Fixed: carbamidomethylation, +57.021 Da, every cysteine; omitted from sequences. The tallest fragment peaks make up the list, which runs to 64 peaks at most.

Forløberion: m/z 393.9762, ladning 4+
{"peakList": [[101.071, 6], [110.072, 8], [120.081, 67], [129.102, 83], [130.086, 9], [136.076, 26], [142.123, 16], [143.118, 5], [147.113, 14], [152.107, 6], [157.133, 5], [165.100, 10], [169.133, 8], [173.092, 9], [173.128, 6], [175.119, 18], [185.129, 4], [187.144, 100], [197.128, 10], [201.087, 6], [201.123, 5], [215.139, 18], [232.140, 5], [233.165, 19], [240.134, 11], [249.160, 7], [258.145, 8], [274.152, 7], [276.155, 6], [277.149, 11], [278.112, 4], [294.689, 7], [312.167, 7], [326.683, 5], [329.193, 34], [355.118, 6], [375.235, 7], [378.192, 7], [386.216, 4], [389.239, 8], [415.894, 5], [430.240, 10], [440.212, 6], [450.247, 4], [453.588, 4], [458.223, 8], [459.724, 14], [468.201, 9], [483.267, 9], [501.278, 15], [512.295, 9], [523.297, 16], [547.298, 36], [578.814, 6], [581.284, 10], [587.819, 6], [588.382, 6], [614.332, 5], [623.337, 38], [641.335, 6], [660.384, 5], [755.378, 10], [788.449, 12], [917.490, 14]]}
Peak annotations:
147.113 y1 +K
276.155 y2 +E
389.239 y3 +L
294.689 y5(2+) +AK
788.449 y7 +AE
917.490 y8 +E
523.297 y9(2+) +K
587.819 y10(2+) +E
623.337 y11(2+) +A
415.894 y11(3+)
453.588 y12(3+) +I
215.139 b2 +LT
129.102 y1-18
130.086 y1-17
258.145 y2-18
386.216 y7-17(2+)
450.247 y8-18(2+)
578.814 y10-18(2+)
614.332 y11-18(2+)
197.128 b2-18
187.144 a2
458.223 internal AEKE
Peptide call: LTIAEKEAEAKLEK
Certainty: high
Close rivals: none
Precursor mass error: -0.9 ppm | Cleavages seen: 10 of 13
Likely also present: GCHLLVATPGR [z=3] - y1 175.119, y2 232.140, y3 329.193, b3 355.118, y4 430.240, b4 468.201, y5 501.278, b5 581.284

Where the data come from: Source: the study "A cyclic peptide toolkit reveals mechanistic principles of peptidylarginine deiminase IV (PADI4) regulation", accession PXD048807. Derived from Mus musculus. Sample details: strain: E14 mouse embryonic stem cells; material: cell lysate; genotype: stable expression of human PADI4; extract: cyclic peptide pull-down. The proteins underwent trypsin digestion. Fragmentation was carried out by HCD, with Q Exactive as the instrument.